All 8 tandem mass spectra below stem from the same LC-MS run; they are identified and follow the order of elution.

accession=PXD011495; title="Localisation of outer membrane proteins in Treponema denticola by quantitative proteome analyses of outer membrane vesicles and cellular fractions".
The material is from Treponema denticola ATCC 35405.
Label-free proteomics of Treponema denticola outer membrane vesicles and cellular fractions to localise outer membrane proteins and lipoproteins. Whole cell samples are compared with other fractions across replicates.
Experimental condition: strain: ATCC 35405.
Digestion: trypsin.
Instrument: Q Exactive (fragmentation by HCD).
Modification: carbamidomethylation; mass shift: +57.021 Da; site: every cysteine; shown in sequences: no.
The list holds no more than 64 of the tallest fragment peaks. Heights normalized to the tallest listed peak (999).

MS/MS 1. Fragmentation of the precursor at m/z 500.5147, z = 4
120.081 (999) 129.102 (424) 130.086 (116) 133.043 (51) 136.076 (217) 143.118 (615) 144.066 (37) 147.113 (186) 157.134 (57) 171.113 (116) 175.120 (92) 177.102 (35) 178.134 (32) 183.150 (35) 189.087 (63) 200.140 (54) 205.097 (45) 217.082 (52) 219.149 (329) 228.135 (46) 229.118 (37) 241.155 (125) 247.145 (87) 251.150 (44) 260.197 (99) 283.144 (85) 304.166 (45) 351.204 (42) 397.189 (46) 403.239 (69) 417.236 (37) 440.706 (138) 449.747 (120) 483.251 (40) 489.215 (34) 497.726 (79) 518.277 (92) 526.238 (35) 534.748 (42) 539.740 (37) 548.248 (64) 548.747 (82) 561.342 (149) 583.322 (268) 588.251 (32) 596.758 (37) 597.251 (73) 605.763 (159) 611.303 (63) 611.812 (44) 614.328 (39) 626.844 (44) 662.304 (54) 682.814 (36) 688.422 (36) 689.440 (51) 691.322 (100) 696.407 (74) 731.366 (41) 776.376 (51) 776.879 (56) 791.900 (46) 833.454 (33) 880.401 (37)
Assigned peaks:
| m/z | ion |
|---|---|
| 147.113 | y1 +K |
| 260.197 | y2 +I |
| 583.322 | y10++ |
| 626.844 | y11++ +S |
| 791.900 | y14++ +DTN |
| 247.145 | b2 +VF |
| 304.166 | b3 +G |
| 129.102 | y1-H2O |
| 130.086 | y1-NH3 |
| 219.149 | a2 |
| 120.081 | imm. F |
Rank 1: VFGIDTNSSSRPNHNIIK (0.90)
Calculated monoisotopic mass: 1998.0283 Da; Intensity explained: 40%; Cleavages seen: 7 of 17; Species: Treponema denticola; Observed mass: 1998.030 Da

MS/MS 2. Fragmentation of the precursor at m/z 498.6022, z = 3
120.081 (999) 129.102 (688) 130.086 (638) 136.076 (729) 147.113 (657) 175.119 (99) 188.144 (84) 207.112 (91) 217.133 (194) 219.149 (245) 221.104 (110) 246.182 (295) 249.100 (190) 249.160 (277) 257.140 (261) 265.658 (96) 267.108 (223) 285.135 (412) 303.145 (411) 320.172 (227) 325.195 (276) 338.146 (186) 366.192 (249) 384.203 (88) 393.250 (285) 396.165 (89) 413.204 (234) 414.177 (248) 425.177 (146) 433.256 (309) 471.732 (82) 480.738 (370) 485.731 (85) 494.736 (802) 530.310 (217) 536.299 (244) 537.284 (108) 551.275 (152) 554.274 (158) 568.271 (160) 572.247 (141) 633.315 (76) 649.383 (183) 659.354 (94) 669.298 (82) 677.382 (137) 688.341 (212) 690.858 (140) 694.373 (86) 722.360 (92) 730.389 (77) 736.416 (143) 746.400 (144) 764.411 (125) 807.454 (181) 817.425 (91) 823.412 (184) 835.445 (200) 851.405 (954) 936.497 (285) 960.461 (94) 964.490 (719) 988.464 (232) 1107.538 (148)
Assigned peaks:
| m/z | ion |
|---|---|
| 147.113 | y1 +K |
| 246.182 | y2 +V |
| 393.250 | y3 +F |
| 659.354 | y5 +EH |
| 730.389 | y6 +A |
| 817.425 | y7 +S |
| 690.858 | y11++ |
| 433.256 | b3 +LYR |
| 217.133 | b3++ |
| 530.310 | b4 +P |
| 265.658 | b4++ |
| 677.382 | b5 +F |
| 764.411 | b6 +S |
| 835.445 | b7 +A |
| 964.490 | b8 +E |
| 551.275 | b9++ +H |
| 129.102 | y1-H2O |
| 130.086 | y1-NH3 |
| 746.400 | b6-H2O |
| 249.160 | a2 |
| 649.383 | a5 |
| 736.416 | a6 |
| 807.454 | a7 |
| 936.497 | a8 |
| 249.100 | int EH-H2O |
| 257.140 | int HF-CO |
| 267.108 | int EH |
| 285.135 | int HF |
| 320.172 | int YR |
| 338.146 | int AEH |
| 384.203 | int HFV |
| 396.165 | int EHF-H2O |
| 414.177 | int EHF |
| 425.177 | int SAEH |
| 669.298 | int PFSAEH |
| 120.081 | imm. F |
| 136.076 | imm. Y |
Rank 1: LYRPFSAEHFVK (0.99)
Calculated monoisotopic mass: 1492.7827 Da; Intensity explained: 63%; Cleavages seen: 10 of 11; Species: Treponema denticola; Observed mass: 1492.785 Da

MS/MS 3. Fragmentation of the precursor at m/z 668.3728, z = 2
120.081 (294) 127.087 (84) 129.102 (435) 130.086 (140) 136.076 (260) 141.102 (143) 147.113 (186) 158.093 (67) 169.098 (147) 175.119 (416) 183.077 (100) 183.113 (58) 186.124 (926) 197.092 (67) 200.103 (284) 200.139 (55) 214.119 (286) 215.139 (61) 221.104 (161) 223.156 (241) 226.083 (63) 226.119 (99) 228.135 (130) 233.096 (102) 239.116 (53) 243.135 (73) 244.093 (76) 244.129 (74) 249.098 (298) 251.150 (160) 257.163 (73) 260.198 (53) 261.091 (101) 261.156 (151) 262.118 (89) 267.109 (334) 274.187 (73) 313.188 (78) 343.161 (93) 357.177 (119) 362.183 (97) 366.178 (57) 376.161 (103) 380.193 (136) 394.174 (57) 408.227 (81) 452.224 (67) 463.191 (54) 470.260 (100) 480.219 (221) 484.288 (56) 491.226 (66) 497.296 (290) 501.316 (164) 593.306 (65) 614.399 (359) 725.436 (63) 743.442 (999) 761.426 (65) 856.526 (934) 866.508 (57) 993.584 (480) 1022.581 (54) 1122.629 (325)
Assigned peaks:
| m/z | ion |
|---|---|
| 175.119 | y1 +R |
| 274.187 | y2 +V |
| 501.316 | y4 +NI |
| 614.399 | y5 +I |
| 743.442 | y6 +E |
| 856.526 | y7 +I |
| 993.584 | y8 +H |
| 497.296 | y8++ |
| 1122.629 | y9 +E |
| 214.119 | b2 +NV |
| 343.161 | b3 +E |
| 480.219 | b4 +H |
| 593.306 | b5 +I |
| 158.093 | y1-NH3 |
| 257.163 | y2-NH3 |
| 484.288 | y4-NH3 |
| 725.436 | y6-H2O |
| 197.092 | b2-NH3 |
| 463.191 | b4-NH3 |
| 186.124 | a2 |
| 452.224 | a4 |
| 200.139 | int IN-CO |
| 215.139 | int IE-CO |
| 223.156 | int HI-CO |
| 228.135 | int IN |
| 239.116 | int EH-CO |
| 243.135 | int IE |
| 249.098 | int EH-H2O |
| 251.150 | int HI |
| 267.109 | int EH |
| 357.177 | int EIN |
| 362.183 | int EHI-H2O |
| 366.178 | int VEH |
| 380.193 | int EHI |
| 470.260 | int IEIN |
Rank 1: NVEHIEINIVR (0.99)
Calculated monoisotopic mass: 1334.7306 Da; Intensity explained: 69%; Cleavages seen: 8 of 10; Species: Treponema denticola; Observed mass: 1334.731 Da

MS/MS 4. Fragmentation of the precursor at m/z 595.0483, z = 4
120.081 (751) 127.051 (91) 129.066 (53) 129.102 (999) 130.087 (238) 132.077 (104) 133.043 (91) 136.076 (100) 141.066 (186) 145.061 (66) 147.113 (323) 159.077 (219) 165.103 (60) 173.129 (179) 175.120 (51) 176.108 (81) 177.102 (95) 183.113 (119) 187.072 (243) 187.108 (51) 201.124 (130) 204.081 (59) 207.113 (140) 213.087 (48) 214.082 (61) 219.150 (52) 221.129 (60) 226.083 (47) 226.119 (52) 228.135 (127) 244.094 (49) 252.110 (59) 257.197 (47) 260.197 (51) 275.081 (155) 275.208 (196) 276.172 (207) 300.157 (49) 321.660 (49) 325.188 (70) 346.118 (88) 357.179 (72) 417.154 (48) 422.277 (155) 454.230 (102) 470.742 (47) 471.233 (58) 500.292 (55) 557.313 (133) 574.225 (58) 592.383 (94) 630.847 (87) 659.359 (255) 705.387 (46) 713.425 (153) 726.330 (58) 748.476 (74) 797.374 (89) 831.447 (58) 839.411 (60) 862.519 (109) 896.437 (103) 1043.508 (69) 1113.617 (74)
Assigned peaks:
| m/z | ion |
|---|---|
| 147.113 | y1 +K |
| 275.208 | y2 +K |
| 422.277 | y3 +F |
| 592.383 | y5 +AV |
| 748.476 | y7 +GV |
| 862.519 | y8 +N |
| 500.292 | y9++ +H |
| 1113.617 | y11 +GG |
| 557.313 | y11++ |
| 630.847 | y12++ +F |
| 659.359 | y13++ +G |
| 831.447 | y17++ |
| 187.072 | b2 +GE |
| 300.157 | b3 +I |
| 574.225 | b5 +NC |
| 129.102 | y1-H2O |
| 130.087 | y1-NH3 |
| 257.197 | y2-H2O |
| 159.077 | a2 |
| 228.135 | int GVA |
| 252.110 | int GGH |
| 346.118 | int NCA |
| 357.179 | int EIN |
| 417.154 | int NCAA |
| 120.081 | imm. F |
| 133.043 | imm. C(cam) |
Rank 1: GEINCAASGSLGFGGHNGVAVFKK (0.99)
Calculated monoisotopic mass: 2376.1645 Da; Intensity explained: 59%; Cleavages seen: 14 of 23; Species: Treponema denticola; Observed mass: 2376.164 Da

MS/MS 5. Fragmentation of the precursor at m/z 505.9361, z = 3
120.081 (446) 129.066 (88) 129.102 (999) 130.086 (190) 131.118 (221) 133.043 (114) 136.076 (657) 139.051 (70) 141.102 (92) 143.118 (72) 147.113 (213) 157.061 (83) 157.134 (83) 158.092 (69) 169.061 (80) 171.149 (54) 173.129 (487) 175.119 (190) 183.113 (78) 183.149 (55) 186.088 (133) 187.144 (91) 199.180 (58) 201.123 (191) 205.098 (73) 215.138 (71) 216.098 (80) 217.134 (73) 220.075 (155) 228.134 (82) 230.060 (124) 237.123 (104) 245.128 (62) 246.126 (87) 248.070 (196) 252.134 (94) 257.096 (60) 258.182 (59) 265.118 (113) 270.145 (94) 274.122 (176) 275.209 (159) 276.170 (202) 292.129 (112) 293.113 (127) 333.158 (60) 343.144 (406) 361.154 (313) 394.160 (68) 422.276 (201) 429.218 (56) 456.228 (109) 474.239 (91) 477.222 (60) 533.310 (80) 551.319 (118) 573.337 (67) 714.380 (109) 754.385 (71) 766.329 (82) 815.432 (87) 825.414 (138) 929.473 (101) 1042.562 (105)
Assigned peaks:
| m/z | ion |
|---|---|
| 147.113 | y1 +K |
| 275.209 | y2 +K |
| 422.276 | y3 +F |
| 551.319 | y4 +E |
| 714.380 | y5 +Y |
| 815.432 | y6 +T |
| 929.473 | y7 +N |
| 1042.562 | y8 +L |
| 274.122 | b2 +IC |
| 361.154 | b3 +S |
| 474.239 | b4 +I |
| 129.102 | y1-H2O |
| 130.086 | y1-NH3 |
| 258.182 | y2-NH3 |
| 533.310 | y4-H2O |
| 343.144 | b3-H2O |
| 456.228 | b4-H2O |
| 246.126 | a2 |
| 333.158 | a3 |
| 394.160 | int TYE |
| 120.081 | imm. F |
| 133.043 | imm. C(cam) |
| 136.076 | imm. Y |
Rank 1: ICSILNTYEFKK (0.99)
Calculated monoisotopic mass: 1514.7803 Da; Intensity explained: 52%; Cleavages seen: 10 of 11; Species: Treponema denticola; Observed mass: 1514.786 Da

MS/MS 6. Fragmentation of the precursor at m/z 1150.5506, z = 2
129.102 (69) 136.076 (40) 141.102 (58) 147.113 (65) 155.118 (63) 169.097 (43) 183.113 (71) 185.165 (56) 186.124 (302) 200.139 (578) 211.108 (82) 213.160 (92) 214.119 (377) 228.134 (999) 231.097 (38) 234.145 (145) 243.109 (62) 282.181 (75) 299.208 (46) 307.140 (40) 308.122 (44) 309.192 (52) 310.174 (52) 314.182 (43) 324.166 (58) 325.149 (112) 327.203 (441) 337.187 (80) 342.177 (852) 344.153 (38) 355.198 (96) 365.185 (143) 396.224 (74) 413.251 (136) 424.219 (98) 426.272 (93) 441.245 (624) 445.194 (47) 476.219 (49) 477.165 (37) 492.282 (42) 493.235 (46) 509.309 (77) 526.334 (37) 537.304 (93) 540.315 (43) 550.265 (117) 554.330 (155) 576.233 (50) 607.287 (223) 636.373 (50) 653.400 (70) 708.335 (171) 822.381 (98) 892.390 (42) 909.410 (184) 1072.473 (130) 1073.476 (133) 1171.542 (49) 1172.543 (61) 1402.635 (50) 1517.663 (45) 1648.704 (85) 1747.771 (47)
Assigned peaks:
| m/z | ion |
|---|---|
| 147.113 | y1 +K |
| 234.145 | y2 +S |
| 365.185 | y3 +M |
| 550.265 | y5 +GQ |
| 607.287 | y6 +G |
| 708.335 | y7 +T |
| 822.381 | y8 +N |
| 909.410 | y9 +S |
| 1072.473 | y10 +Y |
| 1171.542 | y11 +V |
| 228.134 | b2 +NI |
| 342.177 | b3 +N |
| 441.245 | b4 +V |
| 554.330 | b5 +L |
| 653.400 | b6 +V |
| 129.102 | y1-H2O |
| 476.219 | y4-NH3 |
| 892.390 | y9-NH3 |
| 211.108 | b2-NH3 |
| 324.166 | b3-H2O |
| 325.149 | b3-NH3 |
| 424.219 | b4-NH3 |
| 537.304 | b5-NH3 |
| 636.373 | b6-NH3 |
| 200.139 | a2 |
| 314.182 | a3 |
| 413.251 | a4 |
| 526.334 | a5 |
| 185.165 | int VL-CO |
| 186.124 | int NV-CO |
| 213.160 | int VL |
| 214.119 | int NV |
| 231.097 | int TE |
| 243.109 | int GGQ |
| 327.203 | int INV |
| 426.272 | int NVLV |
| 445.194 | int DTEV |
| 477.165 | int MDTE |
| 136.076 | imm. Y |
| 1073.476 | y10 isotope |
| 1172.543 | y11 isotope |
Rank 1: NINVLVMDTEVYSNTGGQMSK (0.99)
Calculated monoisotopic mass: 2299.0824 Da; Intensity explained: 85%; Cleavages seen: 15 of 20; Species: Treponema denticola; Observed mass: 2299.087 Da

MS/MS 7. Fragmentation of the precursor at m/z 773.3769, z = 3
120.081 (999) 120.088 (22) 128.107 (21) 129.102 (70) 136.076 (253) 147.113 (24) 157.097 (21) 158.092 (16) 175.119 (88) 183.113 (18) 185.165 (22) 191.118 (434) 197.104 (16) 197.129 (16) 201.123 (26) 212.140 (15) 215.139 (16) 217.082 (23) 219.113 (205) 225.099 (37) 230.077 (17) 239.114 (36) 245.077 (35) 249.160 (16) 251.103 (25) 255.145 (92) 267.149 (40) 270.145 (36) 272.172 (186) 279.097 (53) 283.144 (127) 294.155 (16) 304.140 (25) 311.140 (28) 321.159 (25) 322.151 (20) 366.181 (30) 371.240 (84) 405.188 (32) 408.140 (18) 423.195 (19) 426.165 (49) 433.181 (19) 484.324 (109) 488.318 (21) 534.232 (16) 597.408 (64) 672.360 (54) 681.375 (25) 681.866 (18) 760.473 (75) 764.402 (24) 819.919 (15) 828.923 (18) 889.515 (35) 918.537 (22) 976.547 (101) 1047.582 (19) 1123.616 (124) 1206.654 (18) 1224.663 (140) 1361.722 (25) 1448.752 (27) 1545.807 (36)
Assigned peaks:
| m/z | ion |
|---|---|
| 175.119 | y1 +R |
| 272.172 | y2 +P |
| 371.240 | y3 +V |
| 484.324 | y4 +L |
| 597.408 | y5 +L |
| 760.473 | y6 +Y |
| 889.515 | y7 +E |
| 976.547 | y8 +S |
| 1123.616 | y9 +F |
| 1224.663 | y10 +T |
| 1361.722 | y11 +H |
| 1448.752 | y12 +S |
| 1545.807 | y13 +P |
| 219.113 | b2 +AF |
| 366.181 | b3 +F |
| 158.092 | y1-NH3 |
| 255.145 | y2-NH3 |
| 1206.654 | y10-H2O |
| 672.360 | y11-H2O++ |
| 764.402 | y13-H2O++ |
| 828.923 | y14-H2O++ |
| 191.118 | a2 |
| 197.104 | int SH-CO |
| 197.129 | int VP |
| 217.082 | int SE |
| 225.099 | int SH |
| 239.114 | int HT |
| 245.077 | int DE |
| 251.103 | int YD-CO |
| 279.097 | int YD |
| 283.144 | int FY-CO |
| 304.140 | int PSH-H2O |
| 311.140 | int FY |
| 322.151 | int PSH |
| 408.140 | int YDE |
| 426.165 | int FYD |
| 120.081 | imm. F |
| 136.076 | imm. Y |
Rank 1: AFFYDEPSHTFSEYLLVPR (0.99)
Calculated monoisotopic mass: 2317.1055 Da; Intensity explained: 86%; Cleavages seen: 15 of 18; Species: Treponema denticola; Observed mass: 2317.109 Da

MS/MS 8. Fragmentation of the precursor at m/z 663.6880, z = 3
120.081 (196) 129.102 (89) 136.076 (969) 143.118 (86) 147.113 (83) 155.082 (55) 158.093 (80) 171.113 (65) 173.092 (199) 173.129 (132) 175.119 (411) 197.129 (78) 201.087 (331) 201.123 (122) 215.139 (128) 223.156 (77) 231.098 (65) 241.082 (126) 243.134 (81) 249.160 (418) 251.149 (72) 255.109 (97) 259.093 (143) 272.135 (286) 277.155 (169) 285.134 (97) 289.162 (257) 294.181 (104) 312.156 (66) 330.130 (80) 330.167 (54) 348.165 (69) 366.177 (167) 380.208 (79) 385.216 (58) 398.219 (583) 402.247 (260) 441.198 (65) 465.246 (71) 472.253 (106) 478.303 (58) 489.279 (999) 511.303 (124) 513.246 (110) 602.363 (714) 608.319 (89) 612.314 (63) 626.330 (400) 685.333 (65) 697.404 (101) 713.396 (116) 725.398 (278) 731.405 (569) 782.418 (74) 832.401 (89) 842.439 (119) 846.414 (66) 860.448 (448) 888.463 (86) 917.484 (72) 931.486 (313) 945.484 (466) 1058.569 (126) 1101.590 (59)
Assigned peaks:
| m/z | ion |
|---|---|
| 175.119 | y1 +R |
| 289.162 | y2 +N |
| 402.247 | y3 +L |
| 489.279 | y4 +S |
| 602.363 | y5 +L |
| 731.405 | y6 +E |
| 860.448 | y7 +E |
| 931.486 | y8 +A |
| 1101.590 | y10 +GL |
| 398.219 | b3 +LFH |
| 511.303 | b4 +I |
| 626.330 | b5 +D |
| 725.398 | b6 +V |
| 888.463 | b7 +Y |
| 945.484 | b8 +G |
| 1058.569 | b9 +L |
| 158.093 | y1-NH3 |
| 272.135 | y2-NH3 |
| 385.216 | y3-NH3 |
| 472.253 | y4-NH3 |
| 713.396 | y6-H2O |
| 842.439 | y7-H2O |
| 380.208 | b3-H2O |
| 608.319 | b5-H2O |
| 697.404 | a6 |
| 917.484 | a8 |
| 143.118 | int GL-CO |
| 171.113 | int GL |
| 173.092 | int AE-CO |
| 173.129 | int LS-CO |
| 201.087 | int AE |
| 201.123 | int LS |
| 215.139 | int EL-CO |
| 223.156 | int HI-CO |
| 231.098 | int EE-CO |
| 241.082 | int EE-H2O |
| 243.134 | int EL |
| 251.149 | int HI |
| 259.093 | int EE |
| 285.134 | int FH |
| 312.156 | int ELS-H2O |
| 330.130 | int AEE |
| 330.167 | int ELS |
| 366.177 | int HID |
| 465.246 | int HIDV |
| 513.246 | int FHID |
| 120.081 | imm. F |
| 136.076 | imm. Y |
Rank 1: LFHIDVYGLAEELSLNR (0.99)
Calculated monoisotopic mass: 1988.0367 Da; Intensity explained: 87%; Cleavages seen: 14 of 16; Species: Treponema denticola; Observed mass: 1988.042 Da